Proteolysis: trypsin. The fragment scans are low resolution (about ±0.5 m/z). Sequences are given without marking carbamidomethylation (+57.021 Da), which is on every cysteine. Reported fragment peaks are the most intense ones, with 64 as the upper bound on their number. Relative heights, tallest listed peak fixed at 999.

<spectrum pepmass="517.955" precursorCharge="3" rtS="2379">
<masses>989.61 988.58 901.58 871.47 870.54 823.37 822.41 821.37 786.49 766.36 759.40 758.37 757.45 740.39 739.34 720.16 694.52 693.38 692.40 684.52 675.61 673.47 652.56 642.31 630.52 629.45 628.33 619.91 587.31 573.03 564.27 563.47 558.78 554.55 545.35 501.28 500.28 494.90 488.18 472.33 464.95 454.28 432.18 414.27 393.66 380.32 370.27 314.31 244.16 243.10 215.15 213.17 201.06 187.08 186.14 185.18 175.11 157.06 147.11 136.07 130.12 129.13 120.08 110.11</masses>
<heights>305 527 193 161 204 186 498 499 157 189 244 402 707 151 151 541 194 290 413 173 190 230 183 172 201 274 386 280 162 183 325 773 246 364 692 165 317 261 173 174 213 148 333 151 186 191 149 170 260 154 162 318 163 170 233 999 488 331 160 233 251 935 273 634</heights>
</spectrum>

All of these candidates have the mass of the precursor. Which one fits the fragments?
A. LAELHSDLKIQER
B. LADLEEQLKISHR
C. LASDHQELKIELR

Option: A; peptide: LAELHSDLKIQER. The b and y ions that match come to 17 for A, 5 for B and 5 for C.

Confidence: 99%
Peak assignments:
- imm. H, 110.11
- a2 or y1-H2O, 157.06
- y1, 175.11
- b2, 185.18
- b3, 314.31
- y6++, 393.66
- y3-H2O, 414.27
- y3, 432.18
- y8++, 494.90
- y4, 545.35
- y9++, 563.47
- y10++, 619.91
- y5, 673.47
- y11++, 684.52
- y12++, 720.16
- b7, 766.36
- y6, 786.49
- y7, 901.58
- y8, 988.58
- y8 iso1, 989.61